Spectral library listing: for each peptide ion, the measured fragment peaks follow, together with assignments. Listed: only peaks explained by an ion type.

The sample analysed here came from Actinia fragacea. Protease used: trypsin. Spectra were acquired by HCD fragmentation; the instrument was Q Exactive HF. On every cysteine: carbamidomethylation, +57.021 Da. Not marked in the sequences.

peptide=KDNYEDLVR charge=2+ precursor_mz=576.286
(101.11,0.127) (a1); (102.05,0.131) (immonium E);
(136.08,0.342) (immonium Y); (175.12,0.497) (y1);
(226.12,0.204) (b2-H2O); (244.13,0.221) (b2);
(341.14,0.146) (b3-NH3); (387.27,0.374) (y3);
(457.23,0.170) (int. EDLV); (502.30,0.198) (y4);
(567.77,0.200) (p-NH3++); (631.34,0.328) (y5);
(794.40,0.278) (y6); (908.44,0.482) (y7);
(1023.47,1.000) (y8)
Probability correct: 99%

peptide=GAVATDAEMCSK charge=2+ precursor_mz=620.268
(101.07,0.190) (a2); (129.07,0.197) (b2);
(129.10,0.942) (y1-H2O); (130.09,0.343) (y1-NH3);
(133.04,0.361) (immonium C(cam)); (147.11,0.745) (y1);
(200.14,0.173) (a3); (228.13,1.000) (b3);
(234.14,0.228) (y2); (242.15,0.491) (int. AVA);
(394.17,0.860) (y3); (525.21,0.518) (y4);
(654.26,0.269) (y5); (725.29,0.528) (y6);
(840.32,0.445) (y7); (941.37,0.676) (y8);
(994.39,0.195) (y9-H2O); (1012.40,0.662) (y9)
Probability correct: 99%

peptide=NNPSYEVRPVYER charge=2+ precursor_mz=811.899
(112.09,0.090) (immonium R-NH3); (136.08,0.179) (immonium Y);
(175.12,1.000) (y1); (201.10,0.059) (a2);
(212.07,0.208) (b2-NH3); (229.09,0.356) (b2);
(304.16,0.058) (y2); (309.12,0.074) (b3-NH3);
(395.17,0.057) (b4-H2O); (396.15,0.073) (b4-NH3);
(459.76,0.382) (y7++); (477.20,0.110) (int. PSYE);
(548.28,0.157) (y4-H2O); (605.81,0.061) (y9++);
(646.32,0.078) (y5-NH3); (663.35,0.465) (y5);
(689.34,0.278) (y11-NH3++); (697.86,0.578) (y11++);
(705.28,0.055) (b6); (746.36,0.124) (y12-NH3++);
(754.88,0.143) (y12++); (802.42,0.133) (y6-NH3);
(802.89,0.247) (p-H2O++); (803.39,0.969) (p-NH3++);
(901.49,0.158) (y7-NH3); (918.51,0.122) (y7);
(960.46,0.192) (b8); (1030.53,0.189) (y8-NH3);
(1193.59,0.176) (y9-NH3); (1280.63,0.138) (y10-NH3);
(1377.68,0.286) (y11-NH3); (1420.69,0.147) (a12);
(1448.68,0.409) (b12)
Probability correct: 99%

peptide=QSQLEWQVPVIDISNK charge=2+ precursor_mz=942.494
(101.07,0.240) (a1); (129.10,0.090) (y1-H2O);
(147.11,0.069) (y1); (159.09,0.052) (immonium W);
(197.13,0.063) (int. VP); (198.09,0.045) (b2-H2O);
(216.10,0.111) (b2); (225.12,0.038) (int. LE-H2O);
(228.13,0.045) (int. QV); (242.15,0.074) (int. QL);
(243.13,0.078) (int. LE); (261.16,0.086) (y2);
(298.12,0.063) (int. EW-H2O); (315.15,0.054) (int. WQ);
(316.13,0.042) (int. EW); (326.15,0.082) (b3-H2O);
(327.13,0.327) (b3-NH3); (329.18,0.058) (int. SQL);
(344.16,0.205) (b3); (348.19,0.192) (y3);
(371.19,0.058) (int. QLE); (425.24,0.200) (int. PVID);
(439.23,0.044) (b4-H2O); (440.21,0.152) (b4-NH3);
(444.19,0.048) (int. EWQ); (457.24,0.121) (b4);
(461.27,0.106) (y4); (538.32,0.082) (int. PVIDI);
(568.27,0.110) (b5-H2O); (569.26,0.150) (b5-NH3);
(576.30,0.188) (y5); (586.28,0.085) (b5);
(689.38,0.124) (y6); (755.34,0.094) (b6-NH3);
(882.41,0.076) (b7-H2O); (885.50,1.000) (y8);
(900.42,0.057) (b7); (933.48,0.067) (p-H2O++);
(981.47,0.054) (b8-H2O); (984.57,0.246) (y9);
(999.48,0.046) (b8); (1095.60,0.125) (y10-NH3);
(1112.64,0.155) (y10); (1298.71,0.287) (y11);
(1427.75,0.143) (y12); (1540.83,0.055) (y13)
Probability correct: 90%